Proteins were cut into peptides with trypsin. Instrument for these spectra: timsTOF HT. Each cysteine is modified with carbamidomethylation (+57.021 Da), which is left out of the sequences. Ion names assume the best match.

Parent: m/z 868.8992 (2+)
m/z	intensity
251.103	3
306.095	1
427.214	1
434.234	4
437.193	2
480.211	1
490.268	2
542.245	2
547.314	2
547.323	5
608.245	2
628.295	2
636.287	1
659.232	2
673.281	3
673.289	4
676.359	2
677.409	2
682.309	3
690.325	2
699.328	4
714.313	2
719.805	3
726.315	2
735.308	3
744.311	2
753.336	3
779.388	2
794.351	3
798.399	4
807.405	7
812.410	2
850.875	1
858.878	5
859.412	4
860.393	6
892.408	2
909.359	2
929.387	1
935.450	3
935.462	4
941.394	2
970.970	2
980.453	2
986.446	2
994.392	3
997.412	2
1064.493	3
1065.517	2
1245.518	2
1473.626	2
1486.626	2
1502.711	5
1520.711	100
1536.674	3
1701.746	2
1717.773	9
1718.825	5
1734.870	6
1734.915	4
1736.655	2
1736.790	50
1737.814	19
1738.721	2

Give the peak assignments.
434.234 [y4], 547.323 [y5], 676.359 [y6], 807.405 [y7], 935.462 [y8], 1064.493 [y9], 1520.711 [y13], 427.214 [b4], 542.245 [b5], 673.289 [b6], 1502.711 [y13-H2O], 860.393 [p-NH3++], 1736.790 [p], 714.313 [PLDMEQ internal]

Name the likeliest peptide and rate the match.
SEPLDMEQMEITASR [almost certain]

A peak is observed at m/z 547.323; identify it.
The peak at m/z 547.323 belongs to y5, i.e. the last 5 residues (ITASR), charge 1+.

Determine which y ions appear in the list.
y4, y5, y6, y7, y8, y9 and y13.

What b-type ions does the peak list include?
b4, b5 and b6.